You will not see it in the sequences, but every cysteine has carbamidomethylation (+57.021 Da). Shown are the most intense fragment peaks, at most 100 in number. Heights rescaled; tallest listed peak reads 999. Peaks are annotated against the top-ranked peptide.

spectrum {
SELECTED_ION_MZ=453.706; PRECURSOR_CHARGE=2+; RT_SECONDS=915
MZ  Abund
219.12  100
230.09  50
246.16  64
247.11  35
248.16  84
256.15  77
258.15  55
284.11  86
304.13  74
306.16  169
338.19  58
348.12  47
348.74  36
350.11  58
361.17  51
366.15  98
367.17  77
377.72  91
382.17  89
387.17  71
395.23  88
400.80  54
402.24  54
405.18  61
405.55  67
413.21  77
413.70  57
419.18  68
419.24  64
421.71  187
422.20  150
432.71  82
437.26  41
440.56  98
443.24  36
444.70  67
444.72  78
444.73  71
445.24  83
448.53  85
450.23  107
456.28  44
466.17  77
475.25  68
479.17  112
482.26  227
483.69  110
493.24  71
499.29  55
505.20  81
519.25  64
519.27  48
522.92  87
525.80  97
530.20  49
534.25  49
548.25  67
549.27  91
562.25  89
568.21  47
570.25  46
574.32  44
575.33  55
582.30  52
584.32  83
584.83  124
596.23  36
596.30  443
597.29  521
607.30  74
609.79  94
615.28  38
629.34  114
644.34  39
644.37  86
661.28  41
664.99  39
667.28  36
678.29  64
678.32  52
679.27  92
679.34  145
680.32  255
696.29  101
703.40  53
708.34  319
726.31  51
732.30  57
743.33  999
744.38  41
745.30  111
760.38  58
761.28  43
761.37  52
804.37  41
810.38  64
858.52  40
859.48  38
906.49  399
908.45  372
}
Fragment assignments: 248.16 -> y2, 395.23 -> y3, 482.26 -> y4, 596.30 -> y5, 743.33 -> y6, 679.34 -> y6-CH4SO, 726.31 -> y6-NH3, 444.70 -> prec-H2O++
Peptide: YM(ox)NSFTK - 98%
PTMs: oxidation on M2
Formula: C40H59N9O13S
Theoretical neutral mass: 905.3953 Da
Intensity explained: 21%
Cleavages seen: 5 of 6
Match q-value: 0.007
Observed mass: 905.397 Da

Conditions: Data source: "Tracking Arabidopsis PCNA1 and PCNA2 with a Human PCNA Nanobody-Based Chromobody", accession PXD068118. Source organism: Arabidopsis thaliana. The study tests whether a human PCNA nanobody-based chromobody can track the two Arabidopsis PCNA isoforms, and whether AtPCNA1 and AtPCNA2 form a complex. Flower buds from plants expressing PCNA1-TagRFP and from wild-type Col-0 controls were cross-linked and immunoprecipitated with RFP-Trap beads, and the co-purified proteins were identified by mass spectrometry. The sample: material: flower buds; genotype: pPCNA1-PCNA1-TagRFP expressing; treatment: pull-down with RFP-Trap; extract: formaldehyde cross-linked RFP-Trap immunoprecipitate. The digestion used trypsin. Instrument used: timsTOF Pro 2.